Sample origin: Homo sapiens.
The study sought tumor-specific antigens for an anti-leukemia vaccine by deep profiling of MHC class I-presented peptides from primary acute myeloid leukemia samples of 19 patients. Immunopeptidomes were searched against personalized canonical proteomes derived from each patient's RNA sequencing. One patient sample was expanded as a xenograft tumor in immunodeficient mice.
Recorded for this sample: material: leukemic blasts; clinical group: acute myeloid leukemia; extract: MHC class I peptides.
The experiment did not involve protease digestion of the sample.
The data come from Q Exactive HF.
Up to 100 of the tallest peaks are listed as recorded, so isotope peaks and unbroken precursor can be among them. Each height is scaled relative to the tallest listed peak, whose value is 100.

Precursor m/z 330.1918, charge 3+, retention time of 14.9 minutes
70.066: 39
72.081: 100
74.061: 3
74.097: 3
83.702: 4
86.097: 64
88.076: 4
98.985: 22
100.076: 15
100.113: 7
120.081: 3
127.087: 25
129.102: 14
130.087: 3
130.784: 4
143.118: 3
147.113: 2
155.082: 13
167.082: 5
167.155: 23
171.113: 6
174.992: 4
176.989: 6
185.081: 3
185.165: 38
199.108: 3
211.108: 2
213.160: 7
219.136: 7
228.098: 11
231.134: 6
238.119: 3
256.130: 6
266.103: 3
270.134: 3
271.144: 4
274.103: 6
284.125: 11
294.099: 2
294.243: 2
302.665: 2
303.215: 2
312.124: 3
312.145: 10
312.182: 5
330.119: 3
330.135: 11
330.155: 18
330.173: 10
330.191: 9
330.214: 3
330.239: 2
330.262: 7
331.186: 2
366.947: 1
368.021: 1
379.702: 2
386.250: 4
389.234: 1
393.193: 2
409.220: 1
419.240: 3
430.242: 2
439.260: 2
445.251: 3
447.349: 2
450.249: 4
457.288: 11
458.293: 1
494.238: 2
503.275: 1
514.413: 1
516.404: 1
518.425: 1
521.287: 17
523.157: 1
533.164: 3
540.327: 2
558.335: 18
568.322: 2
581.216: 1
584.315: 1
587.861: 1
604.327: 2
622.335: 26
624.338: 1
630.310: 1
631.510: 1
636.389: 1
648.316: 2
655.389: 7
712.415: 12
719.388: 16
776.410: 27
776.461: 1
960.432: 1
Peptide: VLGPTAM(+15.99)RK
How sure: confident, 99%
Molecular formula: C42H77N13O12S; Calculated monoisotopic mass: 987.5535 Da; Share of listed intensity explained: 65%; Cleavages seen: 8 of 8; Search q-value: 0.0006; From protein: Myeloperoxidase (MPO, P05164); Protein's organism: Homo sapiens; Stretches of unproven order: none
Ions assigned: 70.066 [immonium P], 72.081 [immonium V], 74.061 [y1++], 86.097 [immonium L/I], 127.087 [int(GP-CO)], 129.102 [y1-H2O], 130.087 [y1-NH3], 143.118 [int(LG-CO)], 147.113 [y1], 155.082 [int(GP)], 171.113 [int(LG)], 185.165 [a2], 199.108 [int(PT)], 213.160 [b2], 238.119 [int(GPT-H2O)], 256.130 [int(GPT)], 302.665 [y5-H2O++], 303.215 [y2], 330.191 [prec+++], 379.702 [y7-H2O++], 386.250 [y3-CH4SO], 445.251 [y8++], 450.249 [y3], 457.288 [y4-CH4SO], 458.293 [y4-CH4SO M+1], 503.275 [y4-H2O], 521.287 [y4], 558.335 [y5-CH4SO], 604.327 [y5-H2O], 622.335 [y5], 655.389 [y6-CH4SO], 712.415 [y7-CH4SO], 719.388 [y6], 776.410 [y7]